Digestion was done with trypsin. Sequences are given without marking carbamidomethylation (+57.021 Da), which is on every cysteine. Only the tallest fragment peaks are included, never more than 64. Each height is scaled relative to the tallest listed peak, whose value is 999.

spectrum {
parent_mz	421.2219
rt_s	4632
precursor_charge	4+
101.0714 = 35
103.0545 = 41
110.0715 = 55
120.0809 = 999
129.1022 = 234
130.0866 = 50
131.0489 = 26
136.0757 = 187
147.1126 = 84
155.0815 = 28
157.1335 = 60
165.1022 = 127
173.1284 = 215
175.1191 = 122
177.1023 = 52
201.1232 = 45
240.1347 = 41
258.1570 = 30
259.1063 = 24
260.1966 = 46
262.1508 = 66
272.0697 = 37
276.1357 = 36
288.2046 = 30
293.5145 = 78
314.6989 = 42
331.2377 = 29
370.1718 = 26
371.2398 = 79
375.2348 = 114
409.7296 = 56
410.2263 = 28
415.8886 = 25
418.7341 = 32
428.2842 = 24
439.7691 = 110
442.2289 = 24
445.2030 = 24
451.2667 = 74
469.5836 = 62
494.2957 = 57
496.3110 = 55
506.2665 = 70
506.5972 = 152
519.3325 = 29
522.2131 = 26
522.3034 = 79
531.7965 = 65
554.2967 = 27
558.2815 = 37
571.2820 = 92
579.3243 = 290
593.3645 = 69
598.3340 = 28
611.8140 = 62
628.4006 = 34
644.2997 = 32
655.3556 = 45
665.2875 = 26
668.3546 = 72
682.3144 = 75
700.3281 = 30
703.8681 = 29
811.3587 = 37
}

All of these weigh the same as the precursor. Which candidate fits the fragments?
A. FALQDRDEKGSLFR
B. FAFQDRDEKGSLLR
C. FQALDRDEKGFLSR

C. b and y ions matched to peaks: 6 for A, 2 for B and 12 for C.

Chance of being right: 0.99
Annotation:
| m/z | ion |
|---|---|
| 101.0714 | imm. Q |
| 120.0809 | imm. F |
| 173.1284 | internal LS-CO |
| 175.1191 | y1 |
| 201.1232 | internal LS |
| 259.1063 | b2-NH3 |
| 262.1508 | y2 |
| 276.1357 | b2 |
| 375.2348 | y3 |
| 409.7296 | y7-H2O++ |
| 418.7341 | y7++ |
| 469.5836 | y12+++ |
| 522.3034 | y4 |
| 554.2967 | y9++ |
| 579.3243 | y5 |
| 611.8140 | y10++ |
| 668.3546 | y11++ |
| 703.8681 | y12++ |